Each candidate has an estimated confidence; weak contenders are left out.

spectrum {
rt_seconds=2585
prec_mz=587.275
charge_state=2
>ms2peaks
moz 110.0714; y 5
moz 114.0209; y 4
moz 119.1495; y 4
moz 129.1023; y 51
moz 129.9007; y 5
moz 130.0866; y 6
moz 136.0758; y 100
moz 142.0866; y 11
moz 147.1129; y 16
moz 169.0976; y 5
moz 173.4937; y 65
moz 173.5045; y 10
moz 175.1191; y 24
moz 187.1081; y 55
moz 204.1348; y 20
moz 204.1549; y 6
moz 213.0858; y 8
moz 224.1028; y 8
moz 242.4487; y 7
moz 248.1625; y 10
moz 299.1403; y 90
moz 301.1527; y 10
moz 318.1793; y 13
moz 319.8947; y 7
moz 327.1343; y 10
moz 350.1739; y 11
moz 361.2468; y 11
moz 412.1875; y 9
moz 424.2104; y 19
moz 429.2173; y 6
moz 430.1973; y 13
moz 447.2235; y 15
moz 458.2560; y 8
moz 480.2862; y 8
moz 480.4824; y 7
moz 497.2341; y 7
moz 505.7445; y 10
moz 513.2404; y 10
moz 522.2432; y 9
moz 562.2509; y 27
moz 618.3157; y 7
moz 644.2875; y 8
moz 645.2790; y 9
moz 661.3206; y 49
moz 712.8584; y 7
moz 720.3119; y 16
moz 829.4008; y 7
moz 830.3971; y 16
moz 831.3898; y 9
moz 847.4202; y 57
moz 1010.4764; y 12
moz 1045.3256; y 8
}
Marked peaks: y(1) (147.1129); y(2) (204.1348); y(3) (318.1793); y(4) (447.2235); y(5) (562.2509); y(6) (661.3206); y(7) (847.4202); y(7)^2 (424.2104); y(8) (1010.4764); y(8)^2 (505.7445); b(2) (327.1343); b(3) (513.2404); y(1)-H2O (129.1023); y(1)-NH3 (130.0866); y(2)-NH3 (187.1081); y(3)-NH3 (301.1527); y(4)-H2O (429.2173); y(4)-NH3 (430.1973); y(6)-NH3 (644.2875); y(7)-H2O (829.4008); y(7)-NH3 (830.3971); y(8)-NH3^2 (497.2341); a(2) (299.1403); internal YK[Carboxymethyl] (350.1739); immonium Y (136.0758)
First choice: YYK[Carboxymethyl]VDENGK
Certainty: 75%
Alternative assignments: none in contention
Observed mass: 1172.535 Da

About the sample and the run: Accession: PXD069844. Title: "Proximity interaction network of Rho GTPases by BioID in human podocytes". The sample was obtained from Homo sapiens. Sample conditions: material: immortalized podocytes, streptavidin pulldown; treatment: BioID bait Cdc42; genotype: wild type. Enzyme: trypsin. Spectra were acquired on Orbitrap Fusion.